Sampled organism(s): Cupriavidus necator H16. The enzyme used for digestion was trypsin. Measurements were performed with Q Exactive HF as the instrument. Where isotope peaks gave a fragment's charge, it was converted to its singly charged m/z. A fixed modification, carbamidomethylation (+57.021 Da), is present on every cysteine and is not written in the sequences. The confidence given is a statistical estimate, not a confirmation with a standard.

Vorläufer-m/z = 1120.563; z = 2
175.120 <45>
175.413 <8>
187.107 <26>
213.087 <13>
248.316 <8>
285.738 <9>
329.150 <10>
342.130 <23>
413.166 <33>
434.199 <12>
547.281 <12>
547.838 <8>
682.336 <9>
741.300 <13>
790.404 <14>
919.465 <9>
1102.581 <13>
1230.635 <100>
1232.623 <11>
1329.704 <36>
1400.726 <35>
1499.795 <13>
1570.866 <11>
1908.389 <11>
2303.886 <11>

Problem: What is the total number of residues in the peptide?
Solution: Peptide length = 23 residues.

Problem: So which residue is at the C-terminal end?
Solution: It is arginine (R).

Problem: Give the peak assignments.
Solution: 175.120 -> y1 +R | 434.199 -> y4 +SGD | 547.281 -> y5 +L | 790.404 -> y8 +GSV | 1102.581 -> y11 +AIQ | 1230.635 -> y13 +GA | 1329.704 -> y14 +V | 1400.726 -> y15 +A | 1499.795 -> y16 +V | 1570.866 -> y17 +A | 329.150 -> b3 +DVN | 741.300 -> b7 | 187.107 -> a2 | 213.087 -> PD internal | 342.130 -> PDE internal | 413.166 -> PDEA internal

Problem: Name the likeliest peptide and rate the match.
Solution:
  DVNPDEAVAVGAAIQGSVLSGDR: 0.99

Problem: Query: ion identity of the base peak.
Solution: The ion y13 gives the peak at m/z 1230.635; it corresponds to the last 13 residues (GAAIQGSVLSGDR), charge 1+.